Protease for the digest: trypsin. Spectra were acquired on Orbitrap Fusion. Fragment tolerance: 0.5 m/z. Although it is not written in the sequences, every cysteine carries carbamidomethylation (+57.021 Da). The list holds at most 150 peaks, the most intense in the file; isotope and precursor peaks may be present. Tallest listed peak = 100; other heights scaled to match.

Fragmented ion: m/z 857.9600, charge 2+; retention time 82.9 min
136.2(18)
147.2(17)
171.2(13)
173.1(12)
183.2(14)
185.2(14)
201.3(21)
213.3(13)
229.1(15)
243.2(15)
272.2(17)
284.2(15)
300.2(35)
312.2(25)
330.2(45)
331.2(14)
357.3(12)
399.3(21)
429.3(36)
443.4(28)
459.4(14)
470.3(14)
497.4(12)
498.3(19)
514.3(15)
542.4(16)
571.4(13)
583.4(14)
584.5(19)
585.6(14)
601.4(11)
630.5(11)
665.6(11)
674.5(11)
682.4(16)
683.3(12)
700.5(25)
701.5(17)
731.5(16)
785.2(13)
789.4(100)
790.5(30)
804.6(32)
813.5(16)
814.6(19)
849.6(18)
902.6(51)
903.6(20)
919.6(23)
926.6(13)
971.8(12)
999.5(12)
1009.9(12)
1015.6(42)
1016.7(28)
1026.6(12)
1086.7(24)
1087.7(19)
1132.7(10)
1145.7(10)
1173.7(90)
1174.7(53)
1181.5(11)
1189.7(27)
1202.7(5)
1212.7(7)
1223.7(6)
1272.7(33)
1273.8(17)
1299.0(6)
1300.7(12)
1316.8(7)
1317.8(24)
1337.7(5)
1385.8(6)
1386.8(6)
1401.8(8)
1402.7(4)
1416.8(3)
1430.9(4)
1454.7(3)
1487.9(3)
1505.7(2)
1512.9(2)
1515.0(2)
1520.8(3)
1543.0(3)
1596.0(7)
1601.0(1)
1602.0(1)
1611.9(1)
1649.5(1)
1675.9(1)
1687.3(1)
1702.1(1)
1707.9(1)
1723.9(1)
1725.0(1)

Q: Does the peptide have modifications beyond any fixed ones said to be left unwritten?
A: No, nothing to report.

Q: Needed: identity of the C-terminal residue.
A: The residue is lysine (K).

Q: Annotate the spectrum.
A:
ion	m/z
y1	147.2
y7	789.4
y8	902.6
y9	1015.6
y10	1086.7
y11	1173.7
y12	1272.7
y13	1385.8
y14	1515.0
y15	1602.0
b2	201.3
b3	330.2
b4	443.4
b5	542.4
b7	700.5
b8	813.5
b9	926.6
y4-NH3	459.4
b2-H2O	183.2
b3-H2O	312.2
b7-H2O	682.4
b13-NH3	1337.7
a2	173.1
a5	514.3
a6	601.4
y7 13C	790.5
y8 13C	903.6
y9 13C	1016.7
y10 13C	1087.7
y11 13C	1174.7
y12 13C	1273.8
y13 13C	1386.8

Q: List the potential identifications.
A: ISELVSALLPTDDDVK
Confidence in the match: high
Alternative assignments: none in contention

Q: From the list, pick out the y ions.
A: y1, y7, y8, y9, y10, y11, y12, y13, y14 and y15.

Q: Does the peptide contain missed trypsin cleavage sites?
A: None present.